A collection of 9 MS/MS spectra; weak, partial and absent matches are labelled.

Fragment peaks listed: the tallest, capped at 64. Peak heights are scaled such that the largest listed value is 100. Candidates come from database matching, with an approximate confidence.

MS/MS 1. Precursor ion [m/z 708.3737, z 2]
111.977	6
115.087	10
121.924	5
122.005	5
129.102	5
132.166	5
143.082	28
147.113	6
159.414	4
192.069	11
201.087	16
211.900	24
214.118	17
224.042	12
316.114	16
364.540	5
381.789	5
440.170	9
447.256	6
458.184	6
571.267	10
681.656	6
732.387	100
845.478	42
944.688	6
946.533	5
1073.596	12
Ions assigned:
732.387	y8
845.478	y9
143.082	b2
214.118	b3
316.114	internal AEN[Deamidated]
201.087	internal AE
1073.596	y11
115.087	a2
571.267	b6
458.184	b5
147.113	y1
447.256	y5
129.102	y1-H2O
Ranking:
* AAAEN[Deamidated]IIPTSTGAAK, 0.98
Monoisotopic mass: 1414.7304 Da; Precursor error: +1.7 ppm; Source protein: Glyceraldehyde-3-phosphate dehydrogenase 1 (gapA, P09124); Organism: Bacillus subtilis; Observed mass: 1414.733 Da

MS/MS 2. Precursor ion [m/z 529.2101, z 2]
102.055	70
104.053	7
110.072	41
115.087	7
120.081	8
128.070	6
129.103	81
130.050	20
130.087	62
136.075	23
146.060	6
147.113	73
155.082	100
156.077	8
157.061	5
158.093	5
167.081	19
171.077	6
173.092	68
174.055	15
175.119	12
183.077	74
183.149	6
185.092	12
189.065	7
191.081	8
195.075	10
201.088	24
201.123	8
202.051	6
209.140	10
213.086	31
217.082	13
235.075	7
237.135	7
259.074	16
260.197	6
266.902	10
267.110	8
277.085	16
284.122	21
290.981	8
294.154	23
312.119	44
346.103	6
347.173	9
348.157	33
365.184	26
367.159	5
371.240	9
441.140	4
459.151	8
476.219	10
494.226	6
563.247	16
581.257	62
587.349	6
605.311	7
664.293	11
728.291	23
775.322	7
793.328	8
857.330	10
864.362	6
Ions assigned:
129.103	y1-H2O
183.077	b2-H2O
147.113	y1
102.055	a1
173.092	a2
581.257	y4
130.087	y1-NH3
312.119	b3-H2O
348.157	y2-NH3
365.184	y2
201.088	b2
728.291	y5
563.247	y4-H2O
277.085	internal EM[Oxidation]
259.074	internal EM[Oxidation]-H2O
217.082	internal SE
664.293	y5-CH4SO
857.330	y6
476.219	y3-H2O
347.173	y2-H2O
459.151	b4-H2O
235.075	internal M[Oxidation]S
104.053	Imm-M
494.226	y3
Ranking:
* EAEM[Oxidation]SEW[Dioxidation]K, 0.90
Monoisotopic mass: 1056.4070 Da; Precursor error: -1.3 ppm; Source protein: CTP synthase (pyrG, P13242); Organism: Bacillus subtilis; Observed mass: 1056.406 Da

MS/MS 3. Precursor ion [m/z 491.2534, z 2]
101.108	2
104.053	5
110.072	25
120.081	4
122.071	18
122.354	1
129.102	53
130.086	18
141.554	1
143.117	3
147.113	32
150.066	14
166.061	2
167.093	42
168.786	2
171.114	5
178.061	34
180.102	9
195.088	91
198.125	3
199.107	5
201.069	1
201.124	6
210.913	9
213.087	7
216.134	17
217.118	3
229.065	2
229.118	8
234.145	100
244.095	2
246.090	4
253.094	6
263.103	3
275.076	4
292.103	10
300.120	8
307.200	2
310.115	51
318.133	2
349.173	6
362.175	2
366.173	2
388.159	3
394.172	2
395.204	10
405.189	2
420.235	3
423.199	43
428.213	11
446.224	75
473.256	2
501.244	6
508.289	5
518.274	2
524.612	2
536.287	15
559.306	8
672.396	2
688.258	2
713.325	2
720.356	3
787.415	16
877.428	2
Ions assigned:
234.145	y2
195.088	b2
446.224	y4
129.102	y1-H2O
310.115	b3
423.199	b4
167.093	a2
147.113	y1
110.072	Imm-H
130.086	y1-NH3
216.134	y2-H2O
787.415	y7
536.287	b5
428.213	y4-H2O
292.103	b3-H2O
395.204	a4
300.120	internal PDS
559.306	y5
229.118	internal DI
213.087	internal PD
253.094	internal HD
349.173	y3
201.124	internal DI-CO
508.289	a5
217.118	y2-NH3
518.274	b5-H2O
405.189	b4-H2O
672.396	y6
101.108	Imm-K
Ranking:
* GHDIIPDSK, 0.99
Monoisotopic mass: 980.4927 Da; Precursor error: -0.5 ppm; Source protein: Aryl-phospho-beta-D-glucosidase BglH (bglH, P40740); Organism: Bacillus subtilis; Observed mass: 980.492 Da; Termini: one end was not made by the enzyme

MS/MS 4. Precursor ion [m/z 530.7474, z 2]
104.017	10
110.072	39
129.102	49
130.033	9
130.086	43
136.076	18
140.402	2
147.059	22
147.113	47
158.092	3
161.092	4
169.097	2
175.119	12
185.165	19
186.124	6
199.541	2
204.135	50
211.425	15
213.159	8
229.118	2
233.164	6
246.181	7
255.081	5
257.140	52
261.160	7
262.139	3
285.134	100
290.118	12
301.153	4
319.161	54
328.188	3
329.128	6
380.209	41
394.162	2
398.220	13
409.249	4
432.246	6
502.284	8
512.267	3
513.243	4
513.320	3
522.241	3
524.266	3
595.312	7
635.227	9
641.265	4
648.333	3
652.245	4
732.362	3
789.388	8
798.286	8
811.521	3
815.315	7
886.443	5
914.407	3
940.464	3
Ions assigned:
129.102	y1-H2O
147.113	y1
130.086	y1-NH3
110.072	Imm-H
147.059	a1
136.076	Imm-Y
789.388	y7
246.181	y2
595.312	y5
815.315	b7
329.128	b3
886.443	y8
641.265	internal PGHADY
409.249	y3
652.245	b6
732.362	y6
522.241	precursor-NH3++
524.266	y4
Ranking:
* C[+71.0371]PGHADYVK, 0.90
Source protein: Elongation factor Tu (tuf, P33166); Organism: Bacillus subtilis; Observed mass: 1059.480 Da

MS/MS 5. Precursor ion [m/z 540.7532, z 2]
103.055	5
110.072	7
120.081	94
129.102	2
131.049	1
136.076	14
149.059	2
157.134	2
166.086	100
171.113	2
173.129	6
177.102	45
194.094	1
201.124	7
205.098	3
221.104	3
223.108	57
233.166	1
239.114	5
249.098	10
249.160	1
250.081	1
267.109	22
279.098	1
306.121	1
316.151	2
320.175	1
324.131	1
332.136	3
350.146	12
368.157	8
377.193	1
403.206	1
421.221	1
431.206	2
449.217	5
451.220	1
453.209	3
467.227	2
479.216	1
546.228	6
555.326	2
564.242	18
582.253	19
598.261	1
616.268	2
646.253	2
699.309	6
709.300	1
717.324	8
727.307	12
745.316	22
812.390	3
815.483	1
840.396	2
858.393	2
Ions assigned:
166.086	y1
120.081	Imm-F
223.108	y2
267.109	b2
745.316	b6
582.253	b5
564.242	b5-H2O
136.076	Imm-Y
727.307	b6-H2O
350.146	b3-H2O
249.098	b2-H2O
368.157	b3
717.324	a6
110.072	Imm-H
201.124	internal TV
173.129	internal TV-CO
239.114	a2
449.217	b4-H2O
205.098	y2-H2O
453.209	internal HTVD
171.113	internal IG
316.151	internal TVD
858.393	b7
840.396	b7-H2O
467.227	b4
279.098	internal DY
479.216	internal TVDY
Ranking:
* EHTVDYIGF, 0.99
Monoisotopic mass: 1079.4924 Da; Precursor error: -0.5 ppm; Source protein: Aryl-phospho-beta-D-glucosidase BglH (bglH, P40740); Organism: Bacillus subtilis; Observed mass: 1079.492 Da; Termini: one end was not made by the enzyme

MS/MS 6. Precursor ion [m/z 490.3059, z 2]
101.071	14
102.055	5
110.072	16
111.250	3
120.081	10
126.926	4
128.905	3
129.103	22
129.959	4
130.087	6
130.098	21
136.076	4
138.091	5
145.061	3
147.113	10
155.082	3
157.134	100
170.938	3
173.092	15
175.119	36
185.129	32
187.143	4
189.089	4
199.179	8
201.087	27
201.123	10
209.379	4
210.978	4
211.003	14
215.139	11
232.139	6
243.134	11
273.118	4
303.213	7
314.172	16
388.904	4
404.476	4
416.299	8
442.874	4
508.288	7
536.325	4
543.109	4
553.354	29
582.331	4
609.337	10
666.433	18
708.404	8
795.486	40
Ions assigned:
157.134	a2
795.486	y6
175.119	y1
185.129	b2
553.354	y4
666.433	y5
110.072	Imm-H
314.172	b3
243.134	internal IE
215.139	internal IE-CO
416.299	y3
303.213	y2
102.055	Imm-E
536.325	y4-NH3
Ranking:
* AIELHLKR, 0.99
Monoisotopic mass: 978.5974 Da; Precursor error: -0.2 ppm; Source protein: Lysine--tRNA ligase (lysS, P37477); Organism: Bacillus subtilis; Observed mass: 978.597 Da; Termini: one end was not made by the enzyme

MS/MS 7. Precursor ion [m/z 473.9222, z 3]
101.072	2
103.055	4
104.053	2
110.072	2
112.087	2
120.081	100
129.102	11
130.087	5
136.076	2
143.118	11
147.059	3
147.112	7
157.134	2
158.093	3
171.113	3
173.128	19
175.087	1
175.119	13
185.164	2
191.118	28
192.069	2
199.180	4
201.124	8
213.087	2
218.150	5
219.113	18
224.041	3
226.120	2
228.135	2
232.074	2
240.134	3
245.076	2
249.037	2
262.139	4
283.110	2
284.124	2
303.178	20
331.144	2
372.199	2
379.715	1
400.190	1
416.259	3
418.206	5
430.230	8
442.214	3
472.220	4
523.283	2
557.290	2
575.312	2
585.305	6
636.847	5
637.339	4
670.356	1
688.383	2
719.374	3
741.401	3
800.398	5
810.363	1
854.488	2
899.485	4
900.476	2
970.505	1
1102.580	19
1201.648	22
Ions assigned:
120.081	Imm-F
191.118	a2
1201.648	y11
303.178	y3
1102.580	y10
219.113	b2
175.119	y1
143.118	internal AV-CO
636.847	y12++
418.206	y4
741.401	y7-NH3
158.093	y1-NH3
171.113	internal AV
228.135	internal AVG
523.283	y9++
112.087	Imm-R-NH3
331.144	internal VGC[+71.0371]
232.074	internal GC[+71.0371]
854.488	y8-NH3
379.715	y7++
Ranking:
* FAVGC[+71.0371]LAIRN[+0.9840]GAR, 0.90
Source protein: 5'-nucleotidase YutF (yutF, O32125); Organism: Bacillus subtilis; Observed mass: 1418.745 Da

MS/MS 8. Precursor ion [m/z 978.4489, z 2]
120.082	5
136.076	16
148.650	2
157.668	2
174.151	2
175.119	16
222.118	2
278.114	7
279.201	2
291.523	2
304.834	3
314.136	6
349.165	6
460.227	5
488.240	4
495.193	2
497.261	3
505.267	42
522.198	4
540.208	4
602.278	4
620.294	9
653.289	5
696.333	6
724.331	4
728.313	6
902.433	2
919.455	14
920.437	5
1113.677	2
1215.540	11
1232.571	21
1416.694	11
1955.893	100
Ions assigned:
1955.893	precursor
505.267	y3
1232.571	y10
175.119	y1
136.076	Imm-Y
1416.694	y12
1215.540	y10-NH3
620.294	y4
278.114	b3
696.333	a7
314.136	internal PTD
120.082	Imm-F
653.289	b6
540.208	b5
488.240	y3-NH3
724.331	b7
522.198	b5-H2O
Ranking:
* GGYFDLAPTDLGEN[+0.9840]C[+71.0371]RR, 0.90
Source protein: Glutamine synthetase (glnA, P12425); Organism: Bacillus subtilis; Observed mass: 1954.883 Da

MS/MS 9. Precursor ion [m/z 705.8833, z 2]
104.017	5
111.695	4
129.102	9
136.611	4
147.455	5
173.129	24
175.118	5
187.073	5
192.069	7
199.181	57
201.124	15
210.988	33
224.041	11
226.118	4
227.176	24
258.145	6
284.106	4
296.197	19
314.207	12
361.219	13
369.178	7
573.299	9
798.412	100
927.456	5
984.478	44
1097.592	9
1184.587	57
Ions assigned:
798.412	y7
1184.587	y11
199.181	a2
984.478	y9
227.176	b2
173.129	internal IS-CO
296.197	b3-H2O
201.124	internal IS
314.207	b3
573.299	y5
258.145	internal SIG
927.456	y8
187.073	internal GE
175.118	y1
226.118	internal PQ
Ranking:
* LISIGEPQPD[Methyl]ATR, 0.50
* LISIGEPQPDATR[Methyl], 0.25
The peaks do not settle the modification site.
Observed mass: 1409.752 Da

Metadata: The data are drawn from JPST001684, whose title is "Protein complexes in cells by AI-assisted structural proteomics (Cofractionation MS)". Species of origin: Bacillus subtilis subsp. subtilis str. 168. The peptides result from digestion with trypsin. Instrument used: Q Exactive.